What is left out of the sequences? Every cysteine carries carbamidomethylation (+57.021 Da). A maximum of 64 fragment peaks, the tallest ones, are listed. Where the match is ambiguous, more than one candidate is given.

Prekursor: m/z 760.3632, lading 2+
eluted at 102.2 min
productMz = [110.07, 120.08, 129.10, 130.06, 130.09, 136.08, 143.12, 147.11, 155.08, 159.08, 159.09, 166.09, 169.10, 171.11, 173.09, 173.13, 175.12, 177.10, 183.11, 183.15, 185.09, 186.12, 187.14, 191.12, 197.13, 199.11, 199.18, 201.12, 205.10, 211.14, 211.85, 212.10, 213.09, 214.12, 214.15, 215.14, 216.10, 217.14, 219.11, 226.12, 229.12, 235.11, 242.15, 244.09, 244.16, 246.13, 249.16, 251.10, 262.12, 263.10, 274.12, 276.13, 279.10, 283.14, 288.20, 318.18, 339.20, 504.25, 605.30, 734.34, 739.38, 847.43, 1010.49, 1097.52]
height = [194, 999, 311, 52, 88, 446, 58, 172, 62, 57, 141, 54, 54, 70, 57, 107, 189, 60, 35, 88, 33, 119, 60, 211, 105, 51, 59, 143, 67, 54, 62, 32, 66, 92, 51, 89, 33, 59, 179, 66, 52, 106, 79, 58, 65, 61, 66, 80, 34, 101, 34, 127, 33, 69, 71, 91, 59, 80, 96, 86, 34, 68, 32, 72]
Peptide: FAGFSYIETWGNK 0.99
Modifications: none
Formula: C73H98N16O20
Monoisotopic mass: 1518.7143 Da
Precursor error: -1.6 ppm
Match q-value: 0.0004
Observed mass: 1518.712 Da
Peak assignments:
F immonium 120.08
Y immonium 136.08
y1-H2O+ 129.10
a2+ 191.12
b2+ 219.11
y1+ 147.11
W immonium 159.09
b3+ 276.13
internal FS 235.11
y5+ 605.30
y3+ 318.18
y1-NH3+ 130.09
y6+ 734.34
y4+ 504.25
internal SY 251.10
y9+ 1097.52
y7+ 847.43
internal GF 205.10
internal GF-CO 177.10
y8+ 1010.49

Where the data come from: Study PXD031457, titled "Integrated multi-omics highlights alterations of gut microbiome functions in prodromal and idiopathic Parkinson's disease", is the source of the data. Sample details: organism: human gut metagenome; material: feces. Digested with trypsin. The mass spectrometer was Q Exactive HF.